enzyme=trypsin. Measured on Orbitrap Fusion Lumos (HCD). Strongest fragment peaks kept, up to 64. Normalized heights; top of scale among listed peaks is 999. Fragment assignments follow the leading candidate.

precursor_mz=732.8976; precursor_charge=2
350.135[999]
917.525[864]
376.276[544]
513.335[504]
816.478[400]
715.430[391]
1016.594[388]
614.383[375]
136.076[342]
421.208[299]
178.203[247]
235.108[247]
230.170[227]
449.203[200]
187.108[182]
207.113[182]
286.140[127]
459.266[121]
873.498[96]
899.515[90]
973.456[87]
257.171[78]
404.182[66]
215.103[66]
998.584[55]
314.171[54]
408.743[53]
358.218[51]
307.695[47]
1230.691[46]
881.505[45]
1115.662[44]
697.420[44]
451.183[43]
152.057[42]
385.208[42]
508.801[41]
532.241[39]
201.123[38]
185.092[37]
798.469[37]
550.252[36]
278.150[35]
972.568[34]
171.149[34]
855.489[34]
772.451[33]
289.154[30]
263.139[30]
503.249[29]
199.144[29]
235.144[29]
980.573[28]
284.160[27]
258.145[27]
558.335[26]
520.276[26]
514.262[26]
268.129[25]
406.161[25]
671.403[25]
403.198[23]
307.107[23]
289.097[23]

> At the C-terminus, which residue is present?
Lysine, symbol K.

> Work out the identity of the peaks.
376.276 (y1 +K(tmt)), 513.335 (y2 +H), 614.383 (y3 +T), 715.430 (y4 +T), 816.478 (y5 +T), 408.743 (y5(2+)), 917.525 (y6 +T), 459.266 (y6(2+)), 1016.594 (y7 +V), 508.801 (y7(2+)), 1115.662 (y8 +V), 558.335 (y8(2+)), 1230.691 (y9 +D), 235.108 (b2 +YA), 350.135 (b3 +D), 449.203 (b4 +V), 697.420 (y4-H2O), 798.469 (y5-H2O), 899.515 (y6-H2O), 998.584 (y7-H2O), 207.113 (a2), 421.208 (a4), 171.149 (int(VV-CO)), 187.108 (int(DV-CO)), 199.144 (int(VV)), 201.123 (int(VT)), 215.103 (int(DV)), 286.140 (int(ADV)), 314.171 (int(DVV)), 385.208 (int(ADVV)), 136.076 (Imm-Y), 230.170 (cleaved tag)

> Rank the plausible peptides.
YADVVTTTTHK(tmt) (high, 99%)